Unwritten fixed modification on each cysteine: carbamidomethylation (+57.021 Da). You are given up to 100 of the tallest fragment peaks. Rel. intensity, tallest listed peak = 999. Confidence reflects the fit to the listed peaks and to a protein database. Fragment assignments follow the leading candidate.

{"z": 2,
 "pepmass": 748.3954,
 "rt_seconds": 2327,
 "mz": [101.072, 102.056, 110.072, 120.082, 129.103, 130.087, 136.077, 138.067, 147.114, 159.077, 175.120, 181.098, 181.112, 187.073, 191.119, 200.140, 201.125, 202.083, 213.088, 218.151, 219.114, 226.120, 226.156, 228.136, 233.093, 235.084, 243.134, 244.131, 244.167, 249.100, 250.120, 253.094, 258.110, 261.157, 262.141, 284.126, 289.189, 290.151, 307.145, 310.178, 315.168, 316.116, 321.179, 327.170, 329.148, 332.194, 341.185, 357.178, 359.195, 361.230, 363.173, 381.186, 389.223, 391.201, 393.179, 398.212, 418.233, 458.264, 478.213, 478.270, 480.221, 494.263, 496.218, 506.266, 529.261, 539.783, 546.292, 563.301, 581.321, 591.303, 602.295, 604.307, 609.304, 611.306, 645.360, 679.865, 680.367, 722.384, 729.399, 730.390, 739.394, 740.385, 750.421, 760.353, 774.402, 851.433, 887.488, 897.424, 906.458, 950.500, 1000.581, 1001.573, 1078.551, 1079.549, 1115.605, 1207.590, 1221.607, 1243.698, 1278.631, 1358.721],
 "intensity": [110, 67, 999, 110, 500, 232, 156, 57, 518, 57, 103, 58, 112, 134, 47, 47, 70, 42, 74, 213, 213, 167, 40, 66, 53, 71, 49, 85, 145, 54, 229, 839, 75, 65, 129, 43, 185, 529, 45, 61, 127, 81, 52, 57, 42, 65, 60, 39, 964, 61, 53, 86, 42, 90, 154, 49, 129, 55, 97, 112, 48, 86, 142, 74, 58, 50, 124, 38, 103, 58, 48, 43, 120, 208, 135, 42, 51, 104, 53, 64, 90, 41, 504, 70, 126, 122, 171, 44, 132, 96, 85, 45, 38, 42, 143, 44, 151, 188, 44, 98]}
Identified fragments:
* 147.114 = y1
* 218.151 = y2
* 289.189 = y3
* 418.233 = y4
* 546.292 = y5
* 645.360 = y6
* 774.402 = y7
* 887.488 = y8
* 1000.581 = y9
* 1115.605 = y10
* 1243.698 = y11
* 1358.721 = y12
* 679.865 = y12^2+
* 253.094 = b2
* 381.186 = b3
* 496.218 = b4
* 609.304 = b5
* 722.384 = b6
* 851.433 = b7
* 950.500 = b8
* 1078.551 = b9
* 539.783 = b9^2+
* 1207.590 = b10
* 604.307 = b10^2+
* 1278.631 = b11
* 129.103 = y1-H2O
* 130.087 = y1-NH3
* 200.140 = y2-H2O
* 201.125 = y2-NH3
* 529.261 = y5-NH3
* 235.084 = b2-H2O
* 478.213 = b4-H2O
* 739.394 = prec-H2O^2+
* 228.136 = int VQ
* 243.134 = int LE
* 244.131 = int DK
* 258.110 = int QE
* 329.148 = int QEA
* 357.178 = int EVQ
* 101.072 = imm Q
* 102.056 = imm E
* 110.072 = imm H
* 680.367 = y12^2+ isotope
* 1079.549 = b9 isotope
Proposed peptide: HDKDILEVQEAAK
Match confidence: 99%
Runners-up: none in contention
Modified residues: none; Calculated mass: 1494.7678 Da; Error: +5.6 ppm; Explained intensity: 51%; Taxon: Candida albicans; Precursor neutral mass: 1494.776 Da; Order not fixed by the main ion series: none

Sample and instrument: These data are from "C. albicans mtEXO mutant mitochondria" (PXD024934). Species: Candida albicans. The digesting enzyme was trypsin. Peptides were fragmented with HCD and the spectra were recorded on LTQ Orbitrap Elite.